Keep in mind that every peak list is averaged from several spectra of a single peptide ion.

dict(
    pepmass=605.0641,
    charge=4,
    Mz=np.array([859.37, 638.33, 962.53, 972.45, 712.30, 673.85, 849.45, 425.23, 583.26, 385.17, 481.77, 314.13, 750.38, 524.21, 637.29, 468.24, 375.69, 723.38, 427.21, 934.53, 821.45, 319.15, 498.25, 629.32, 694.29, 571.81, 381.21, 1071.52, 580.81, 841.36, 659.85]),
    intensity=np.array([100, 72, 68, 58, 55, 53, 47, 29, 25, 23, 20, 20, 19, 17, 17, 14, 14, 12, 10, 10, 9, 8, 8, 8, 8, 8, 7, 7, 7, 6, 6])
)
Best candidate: RDDHLLVLPTDAVLFEDSSFK (confidence 99%)
Modifications: none
Chemical formula: C109H169N27O35
Bond coverage: 14 of 20
Order not fixed by the main ion series: R1-H4, P9-T10, S19-K21
Peak labels:
* 314.13 = internal-PTD
* 319.15 = b5(2+)
* 375.69 = b6(2+)
* 381.21 = y3
* 385.17 = internal-PTDA
* 425.23 = b7(2+)
* 427.21 = internal-LPTD
* 468.24 = y4
* 481.77 = b8(2+)
* 524.21 = b4
* 571.81 = b10-18(2+)
* 580.81 = b10(2+)
* 583.26 = y5
* 629.32 = b11-18(2+)
* 637.29 = b5
* 638.33 = b11(2+)
* 673.85 = b12(2+)
* 694.29 = y6-18
* 712.30 = y6
* 723.38 = b13(2+)
* 750.38 = b6
* 821.45 = a7
* 841.36 = y7-18
* 849.45 = b7
* 859.37 = y7
* 934.53 = a8
* 962.53 = b8
* 972.45 = y8
* 1071.52 = y9

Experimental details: Source organism: Zea mays. Spectra were acquired by CID fragmentation.